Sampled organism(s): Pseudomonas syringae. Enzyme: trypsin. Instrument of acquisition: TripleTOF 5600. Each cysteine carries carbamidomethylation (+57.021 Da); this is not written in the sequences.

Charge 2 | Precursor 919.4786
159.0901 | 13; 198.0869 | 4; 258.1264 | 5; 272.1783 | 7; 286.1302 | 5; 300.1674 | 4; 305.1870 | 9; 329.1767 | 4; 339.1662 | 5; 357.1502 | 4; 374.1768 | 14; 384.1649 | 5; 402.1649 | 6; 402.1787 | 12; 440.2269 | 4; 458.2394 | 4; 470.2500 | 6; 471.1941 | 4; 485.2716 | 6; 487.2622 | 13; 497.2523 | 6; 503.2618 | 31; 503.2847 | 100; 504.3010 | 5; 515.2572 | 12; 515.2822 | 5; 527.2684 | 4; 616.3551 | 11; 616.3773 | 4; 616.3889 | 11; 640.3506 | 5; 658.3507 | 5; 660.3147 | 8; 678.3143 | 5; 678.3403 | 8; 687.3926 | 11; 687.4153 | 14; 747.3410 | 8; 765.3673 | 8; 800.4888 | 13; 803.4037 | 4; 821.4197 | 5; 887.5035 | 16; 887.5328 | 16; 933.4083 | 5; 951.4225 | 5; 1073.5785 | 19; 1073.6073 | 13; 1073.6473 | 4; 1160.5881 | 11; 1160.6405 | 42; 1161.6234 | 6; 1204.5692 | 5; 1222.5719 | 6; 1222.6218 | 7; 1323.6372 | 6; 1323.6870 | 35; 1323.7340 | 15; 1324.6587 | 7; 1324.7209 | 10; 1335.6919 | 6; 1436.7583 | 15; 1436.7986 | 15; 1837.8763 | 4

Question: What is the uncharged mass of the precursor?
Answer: Result 1836.943 Da; calc: (m/z − 1.00728) × 2.

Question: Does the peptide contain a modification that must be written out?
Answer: The answer is no.

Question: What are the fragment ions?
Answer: 305.1870 y3 +SAK, 503.2847 y5 +PT, 616.3773 y6 +I, 687.3926 y7 +A, 800.4888 y8 +L, 887.5328 y9 +S, 1073.6073 y10 +W, 1160.6405 y11 +S, 1323.6870 y12 +Y, 1436.7583 y13 +L, 402.1787 b4, 515.2572 b5 +L, 678.3143 b6 +Y, 765.3673 b7 +S, 951.4225 b8 +W, 1222.5719 b11 +SLA, 1335.6919 b12 +I, 485.2716 y5-H2O, 803.4037 y14-NH3 2+, 198.0869 b3-H2O, 384.1649 b4-H2O, 497.2523 b5-H2O, 660.3147 b6-H2O, 747.3410 b7-H2O, 933.4083 b8-H2O, 1204.5692 b11-H2O, 258.1264 int AW, 458.2394 int SAWL, 159.0901 W immonium

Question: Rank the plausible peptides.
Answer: GSAWLYSWSLAIPTSAK
Reliability: confident

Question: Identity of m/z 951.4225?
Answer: The signal at m/z 951.4225 is annotated b8: the first 8 residues (GSAWLYSW), charge 1+.